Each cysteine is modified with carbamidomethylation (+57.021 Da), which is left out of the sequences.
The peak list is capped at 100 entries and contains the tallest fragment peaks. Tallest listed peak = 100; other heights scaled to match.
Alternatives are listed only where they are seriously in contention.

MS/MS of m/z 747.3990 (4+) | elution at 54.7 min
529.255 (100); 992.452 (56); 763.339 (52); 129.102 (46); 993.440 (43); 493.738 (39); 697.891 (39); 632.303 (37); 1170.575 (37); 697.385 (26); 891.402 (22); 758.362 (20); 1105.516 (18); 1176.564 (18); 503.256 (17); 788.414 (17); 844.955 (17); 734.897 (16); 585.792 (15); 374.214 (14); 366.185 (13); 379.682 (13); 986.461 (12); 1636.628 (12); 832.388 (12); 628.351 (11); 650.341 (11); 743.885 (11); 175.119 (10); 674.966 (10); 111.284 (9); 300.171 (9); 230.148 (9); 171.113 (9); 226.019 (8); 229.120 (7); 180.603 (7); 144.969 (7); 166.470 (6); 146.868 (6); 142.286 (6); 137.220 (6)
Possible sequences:
1. ATYREHVEAIKIGLTKALTQMEEAQR - 99%
From protein: Outer kinetochore KNL1 complex subunit ZWINT (ZWINT, O95229) | Position in protein: 101-126 | Protein's organism: Homo sapiens | Observed mass: 2985.567 Da
Peak annotations: 529.255: b9++, 992.452: y8, 763.339: y6, 493.738: b8++, 697.891: b12-H2O++ isotope, 632.303: y5, 1170.575: b10, 697.385: b12-H2O++, 891.402: y7, 758.362: b6, 1105.516: y9, 1176.564: y10, 503.256: y4, 788.414: y14++, 844.955: y15++, 734.897: b13++, 585.792: b10++, 374.214: y3, 379.682: b6++, 986.461: b8, 175.119: y1, 230.148: int TK, 171.113: int IG, 229.120: int VE

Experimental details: Material from Homo sapiens was analysed. Protein cleavage by trypsin. Ions fragmented via HCD.